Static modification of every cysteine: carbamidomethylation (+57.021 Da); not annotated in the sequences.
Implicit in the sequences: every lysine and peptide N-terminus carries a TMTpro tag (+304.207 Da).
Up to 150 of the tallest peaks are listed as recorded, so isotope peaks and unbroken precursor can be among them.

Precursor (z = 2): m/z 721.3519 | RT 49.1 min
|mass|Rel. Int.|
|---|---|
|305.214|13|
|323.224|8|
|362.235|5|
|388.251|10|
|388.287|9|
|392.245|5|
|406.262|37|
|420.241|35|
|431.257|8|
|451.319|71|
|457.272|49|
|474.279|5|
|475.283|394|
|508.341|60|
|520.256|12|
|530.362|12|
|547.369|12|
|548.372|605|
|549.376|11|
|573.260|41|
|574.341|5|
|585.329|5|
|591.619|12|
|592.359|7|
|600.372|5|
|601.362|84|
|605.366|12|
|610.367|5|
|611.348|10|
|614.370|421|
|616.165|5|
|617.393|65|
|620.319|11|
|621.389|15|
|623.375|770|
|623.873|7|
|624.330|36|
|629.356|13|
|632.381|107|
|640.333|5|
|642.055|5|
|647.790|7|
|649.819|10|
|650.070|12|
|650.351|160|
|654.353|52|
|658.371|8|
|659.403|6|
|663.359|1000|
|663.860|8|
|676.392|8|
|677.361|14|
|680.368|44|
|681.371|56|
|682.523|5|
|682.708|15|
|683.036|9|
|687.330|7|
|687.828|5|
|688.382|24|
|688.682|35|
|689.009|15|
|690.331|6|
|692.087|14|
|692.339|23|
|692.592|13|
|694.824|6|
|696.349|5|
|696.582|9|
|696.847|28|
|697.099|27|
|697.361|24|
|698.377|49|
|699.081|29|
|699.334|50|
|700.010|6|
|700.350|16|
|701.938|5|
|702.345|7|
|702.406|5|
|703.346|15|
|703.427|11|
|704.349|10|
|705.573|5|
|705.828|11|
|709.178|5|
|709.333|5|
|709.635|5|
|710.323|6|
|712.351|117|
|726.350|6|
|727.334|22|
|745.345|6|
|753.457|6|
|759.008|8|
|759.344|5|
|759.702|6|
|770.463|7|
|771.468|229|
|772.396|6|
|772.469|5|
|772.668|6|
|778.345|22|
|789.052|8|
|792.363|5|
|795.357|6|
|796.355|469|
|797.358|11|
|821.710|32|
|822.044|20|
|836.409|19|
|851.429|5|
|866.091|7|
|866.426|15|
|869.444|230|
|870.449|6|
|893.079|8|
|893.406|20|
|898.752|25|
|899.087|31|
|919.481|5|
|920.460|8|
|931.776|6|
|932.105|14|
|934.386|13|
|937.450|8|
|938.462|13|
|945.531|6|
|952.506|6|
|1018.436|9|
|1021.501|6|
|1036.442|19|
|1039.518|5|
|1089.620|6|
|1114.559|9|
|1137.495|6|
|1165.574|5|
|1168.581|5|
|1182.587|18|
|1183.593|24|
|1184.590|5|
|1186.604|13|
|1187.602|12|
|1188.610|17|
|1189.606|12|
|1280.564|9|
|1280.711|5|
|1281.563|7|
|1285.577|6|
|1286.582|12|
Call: TS(ph)PGS(ph)PK
Probability: 99%
Molecular formula: C44[13C]14H100N10[15N]4O23P2
Monoisotopic mass: 1440.6912 Da
Precursor mass error: -1.4 ppm
Intensity explained: 38%
Bond coverage: 6 of 6
Protein match: 5'-AMP-activated protein kinase subunit gamma-2 (Prkag2, Q91WG5)
Position in protein: 97-103
Species: Mus musculus
Precursor neutral mass: 1440.689 Da
Order not shown by the fragments: none
Fragment assignments: 451.32: y1 | 548.37: y2 | 772.40: y4 | 869.44: y5 | 1036.44: y6 | 406.26: b1 | 573.26: b2 | 727.33: b4 | 530.36: y2-H2O | 617.39: y3-H3PO4 | 697.36: y3-H2O | 771.47: y5-H3PO4 | 851.43: y5-H2O | 938.46: y6-H3PO4 | 1018.44: y6-H2O | 475.28: b2-H3PO4 | 629.36: b4-H3PO4 | 796.36: b5-H3PO4 | 893.41: b6-H3PO4 | 699.33: a4 | 712.35: precursor-H2O²⁺ | 305.21: intact tag | 549.38: y2 isotope | 772.47: y5-H3PO4 isotope | 797.36: b5-H3PO4 isotope | 870.45: y5 isotope

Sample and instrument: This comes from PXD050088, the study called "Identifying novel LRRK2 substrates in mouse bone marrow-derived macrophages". The biological source of the sample is Mus musculus. Conditions of this sample: material: bone marrow-derived macrophages. The protease used was trypsin. MS instrument: Orbitrap Eclipse | fragmentation: CID.